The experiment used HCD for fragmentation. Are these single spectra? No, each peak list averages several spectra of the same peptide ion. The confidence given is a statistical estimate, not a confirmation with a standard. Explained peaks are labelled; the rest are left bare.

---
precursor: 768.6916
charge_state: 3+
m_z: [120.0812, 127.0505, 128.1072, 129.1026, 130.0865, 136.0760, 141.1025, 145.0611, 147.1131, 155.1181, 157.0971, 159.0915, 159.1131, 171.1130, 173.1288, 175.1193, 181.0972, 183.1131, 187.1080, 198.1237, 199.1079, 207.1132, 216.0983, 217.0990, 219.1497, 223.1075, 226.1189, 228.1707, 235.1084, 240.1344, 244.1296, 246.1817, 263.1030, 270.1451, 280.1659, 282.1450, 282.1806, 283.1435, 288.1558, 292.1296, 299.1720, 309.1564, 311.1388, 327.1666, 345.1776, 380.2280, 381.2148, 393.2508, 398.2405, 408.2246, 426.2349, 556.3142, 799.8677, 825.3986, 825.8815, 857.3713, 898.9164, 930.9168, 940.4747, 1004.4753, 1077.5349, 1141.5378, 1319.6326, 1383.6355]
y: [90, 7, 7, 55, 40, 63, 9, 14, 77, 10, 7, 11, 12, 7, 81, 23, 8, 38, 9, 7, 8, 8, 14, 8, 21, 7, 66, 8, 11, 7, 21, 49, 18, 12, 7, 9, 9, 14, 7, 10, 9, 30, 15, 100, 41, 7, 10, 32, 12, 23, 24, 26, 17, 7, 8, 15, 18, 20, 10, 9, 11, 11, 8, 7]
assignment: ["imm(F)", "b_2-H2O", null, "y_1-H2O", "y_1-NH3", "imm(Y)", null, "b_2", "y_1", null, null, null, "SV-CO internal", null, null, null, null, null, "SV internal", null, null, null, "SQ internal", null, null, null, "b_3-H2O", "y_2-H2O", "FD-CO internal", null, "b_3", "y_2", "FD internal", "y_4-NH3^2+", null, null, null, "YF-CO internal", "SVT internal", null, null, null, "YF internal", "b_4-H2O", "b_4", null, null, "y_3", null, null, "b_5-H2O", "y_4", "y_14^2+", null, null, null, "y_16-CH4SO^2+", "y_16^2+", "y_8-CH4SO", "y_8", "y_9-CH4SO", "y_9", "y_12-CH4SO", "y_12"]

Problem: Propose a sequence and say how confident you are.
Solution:
1. GSVTVFDSQGNAHDM(+15.99)SVYFVK 0.99

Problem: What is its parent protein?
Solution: Flagellar hook protein FlgE (flgE, P75937), residues 182 to 202.